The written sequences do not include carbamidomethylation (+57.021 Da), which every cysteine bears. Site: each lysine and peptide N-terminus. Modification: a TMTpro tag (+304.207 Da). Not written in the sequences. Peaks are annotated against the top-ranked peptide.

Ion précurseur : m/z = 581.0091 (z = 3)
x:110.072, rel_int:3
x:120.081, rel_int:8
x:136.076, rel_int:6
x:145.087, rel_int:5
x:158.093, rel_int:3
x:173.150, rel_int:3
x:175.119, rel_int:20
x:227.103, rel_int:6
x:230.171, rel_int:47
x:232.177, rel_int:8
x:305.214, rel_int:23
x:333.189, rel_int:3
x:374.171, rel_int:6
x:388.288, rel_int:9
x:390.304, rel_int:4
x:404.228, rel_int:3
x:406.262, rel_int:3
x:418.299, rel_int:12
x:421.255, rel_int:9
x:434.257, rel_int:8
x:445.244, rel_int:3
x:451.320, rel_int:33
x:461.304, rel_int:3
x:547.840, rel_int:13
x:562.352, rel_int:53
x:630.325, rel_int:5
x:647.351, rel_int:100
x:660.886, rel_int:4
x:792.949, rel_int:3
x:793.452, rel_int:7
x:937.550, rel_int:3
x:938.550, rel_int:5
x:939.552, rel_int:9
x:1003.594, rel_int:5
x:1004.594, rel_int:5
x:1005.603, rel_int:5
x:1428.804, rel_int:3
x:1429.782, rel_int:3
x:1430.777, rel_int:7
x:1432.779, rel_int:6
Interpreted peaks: 175.119 -> y1, 421.255 -> y3, 647.351 -> y5, 434.257 -> b1, 547.840 -> b4 2+, 660.886 -> b6 2+, 158.093 -> y1-NH3, 404.228 -> y3-NH3, 630.325 -> y5-NH3, 406.262 -> a1, 374.171 -> PEF internal, 120.081 -> immonium F, 305.214 -> tag ion
Best hit: EKLDPEFVR
Certainty: 0.99
Alternative assignments: none found
Chemical formula: C67[13C]14H131N15[15N]4O22 | Error: -0.7 ppm | Backbone bonds with an ion: 4 of 8 | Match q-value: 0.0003 | Precursor neutral mass: 1740.005 Da

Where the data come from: Taxonomy: Arabidopsis thaliana. Sample conditions: material: seedlings; medium: MS solid medium. Protease used: trypsin. How were the spectra acquired? On Q Exactive HF, using HCD.